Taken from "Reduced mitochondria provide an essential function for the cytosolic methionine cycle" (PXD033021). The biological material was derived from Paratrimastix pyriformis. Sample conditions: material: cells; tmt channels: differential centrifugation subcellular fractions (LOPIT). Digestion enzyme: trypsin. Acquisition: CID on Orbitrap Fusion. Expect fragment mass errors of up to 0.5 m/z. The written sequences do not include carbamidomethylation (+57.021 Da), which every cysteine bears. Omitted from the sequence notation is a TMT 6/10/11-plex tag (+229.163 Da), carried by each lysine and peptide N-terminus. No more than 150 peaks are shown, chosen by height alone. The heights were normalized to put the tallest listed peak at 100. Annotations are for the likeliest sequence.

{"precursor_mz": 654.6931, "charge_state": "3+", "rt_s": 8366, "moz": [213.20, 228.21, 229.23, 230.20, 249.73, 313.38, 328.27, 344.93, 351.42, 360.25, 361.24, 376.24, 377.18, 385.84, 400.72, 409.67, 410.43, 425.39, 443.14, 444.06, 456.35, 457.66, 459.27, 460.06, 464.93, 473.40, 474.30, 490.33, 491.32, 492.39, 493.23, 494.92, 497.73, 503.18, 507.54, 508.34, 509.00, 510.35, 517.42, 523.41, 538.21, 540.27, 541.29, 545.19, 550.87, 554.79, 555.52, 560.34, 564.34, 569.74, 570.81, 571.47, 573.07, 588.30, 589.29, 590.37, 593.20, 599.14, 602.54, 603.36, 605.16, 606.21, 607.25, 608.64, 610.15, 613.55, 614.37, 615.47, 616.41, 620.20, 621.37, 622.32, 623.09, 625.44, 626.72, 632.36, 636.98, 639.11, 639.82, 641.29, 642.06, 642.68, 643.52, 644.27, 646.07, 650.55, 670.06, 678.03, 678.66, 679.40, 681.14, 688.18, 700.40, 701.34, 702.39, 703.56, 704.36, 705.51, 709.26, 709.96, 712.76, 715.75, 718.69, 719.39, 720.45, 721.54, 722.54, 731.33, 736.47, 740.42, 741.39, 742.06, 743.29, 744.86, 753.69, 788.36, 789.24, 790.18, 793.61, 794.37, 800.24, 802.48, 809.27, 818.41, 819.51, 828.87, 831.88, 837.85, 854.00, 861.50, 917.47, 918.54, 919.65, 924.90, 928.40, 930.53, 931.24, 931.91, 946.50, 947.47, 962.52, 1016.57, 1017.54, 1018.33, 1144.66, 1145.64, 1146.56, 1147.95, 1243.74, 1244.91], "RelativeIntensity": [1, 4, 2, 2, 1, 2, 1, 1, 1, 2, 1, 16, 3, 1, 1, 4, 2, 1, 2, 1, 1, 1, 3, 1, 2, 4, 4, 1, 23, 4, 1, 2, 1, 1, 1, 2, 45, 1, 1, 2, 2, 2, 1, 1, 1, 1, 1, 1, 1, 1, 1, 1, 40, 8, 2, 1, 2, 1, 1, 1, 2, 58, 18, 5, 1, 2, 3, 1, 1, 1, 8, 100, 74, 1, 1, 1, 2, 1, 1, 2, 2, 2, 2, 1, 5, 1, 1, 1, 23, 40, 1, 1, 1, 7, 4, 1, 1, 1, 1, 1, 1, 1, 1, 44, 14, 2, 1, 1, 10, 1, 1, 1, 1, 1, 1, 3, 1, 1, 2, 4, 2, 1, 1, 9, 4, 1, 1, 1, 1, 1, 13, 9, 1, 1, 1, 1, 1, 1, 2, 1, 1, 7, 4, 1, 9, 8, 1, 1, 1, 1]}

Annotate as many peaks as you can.
376.24 is y1+ | 377.18 is y1+ iso1 | 409.67 is y5++ | 491.32 is y2+ | 492.39 is y2+ iso1 | 509.00 is b6++ | 523.41 is y7++ | 573.07 is b7++ | 606.21 is y3+ | 607.25 is y3+ iso1 | 622.32 is b8++ | 641.29 is b3+ | 678.66 is b9++ | 701.34 is y4-H2O+ | 719.39 is y4+ | 720.45 is y4+ iso1 | 736.47 is b10++ | 788.36 is b4+ | 789.24 is b4+ iso1 | 818.41 is y5+ | 819.51 is y5+ iso1 | 917.47 is b5+ | 918.54 is b5+ iso1 | 946.50 is y6+ | 947.47 is y6+ iso1 | 1016.57 is b6+ | 1017.54 is b6+ iso1 | 1144.66 is b7+

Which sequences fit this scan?
YFTFEVQVLDDK
Conf.: very high

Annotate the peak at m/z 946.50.
m/z 946.50: y6+, the last 6 residues (QVLDDK), charge 1+.